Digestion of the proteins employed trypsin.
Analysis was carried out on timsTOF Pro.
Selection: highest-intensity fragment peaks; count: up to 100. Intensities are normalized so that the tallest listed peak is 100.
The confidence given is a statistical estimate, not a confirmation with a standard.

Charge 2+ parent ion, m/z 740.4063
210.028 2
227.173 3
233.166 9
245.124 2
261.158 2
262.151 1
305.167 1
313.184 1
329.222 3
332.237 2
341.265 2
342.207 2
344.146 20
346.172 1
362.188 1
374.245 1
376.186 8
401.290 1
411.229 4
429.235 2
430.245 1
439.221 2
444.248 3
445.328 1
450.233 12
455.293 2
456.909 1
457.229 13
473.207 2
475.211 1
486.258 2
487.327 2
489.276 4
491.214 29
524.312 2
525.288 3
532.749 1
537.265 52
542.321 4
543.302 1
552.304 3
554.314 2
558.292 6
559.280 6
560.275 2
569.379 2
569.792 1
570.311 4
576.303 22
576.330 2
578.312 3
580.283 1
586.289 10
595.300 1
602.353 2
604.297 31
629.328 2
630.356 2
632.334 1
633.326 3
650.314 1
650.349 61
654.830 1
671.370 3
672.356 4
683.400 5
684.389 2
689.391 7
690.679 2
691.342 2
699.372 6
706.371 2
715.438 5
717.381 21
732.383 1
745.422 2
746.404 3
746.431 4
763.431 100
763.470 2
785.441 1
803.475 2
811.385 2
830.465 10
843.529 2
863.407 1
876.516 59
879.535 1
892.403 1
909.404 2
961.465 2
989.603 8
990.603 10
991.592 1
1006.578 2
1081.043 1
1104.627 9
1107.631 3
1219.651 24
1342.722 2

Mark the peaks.
262.15 [y(2)], 450.23 [y(4)], 537.27 [y(5)], 650.35 [y(6)], 763.43 [y(7)], 876.52 [y(8)], 989.60 [y(9)], 1104.63 [y(10)], 1219.65 [y(11)], 261.16 [b(2)], 376.19 [b(3)], 491.21 [b(4)], 604.30 [b(5)], 717.38 [b(6)], 830.47 [b(7)], 245.12 [y(2)-NH3], 346.17 [y(3)-NH3], 632.33 [y(6)-H2O], 633.33 [y(6)-NH3], 745.42 [y(7)-H2O], 746.40 [y(7)-NH3], 430.25 [y(8)-NH3++], 473.21 [b(4)-H2O], 586.29 [b(5)-H2O], 699.37 [b(6)-H2O], 233.17 [a(2)], 576.30 [a(5)], 689.39 [a(6)], 227.17 [int. LL], 344.15 [int. LDD], 457.23 [int. LDDL]

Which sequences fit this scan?
FLDDLLLLSSTSR
Match confidence: almost certain, 99%

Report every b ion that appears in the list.
b2, b3, b4, b5, b6 and b7.

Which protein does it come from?
Neurobeachin-like protein (EDS130_LOCUS22254, A0A814S8T3, Adineta ricciae), residues 960 to 972; the same sequence is also encoded elsewhere (other genes: 2).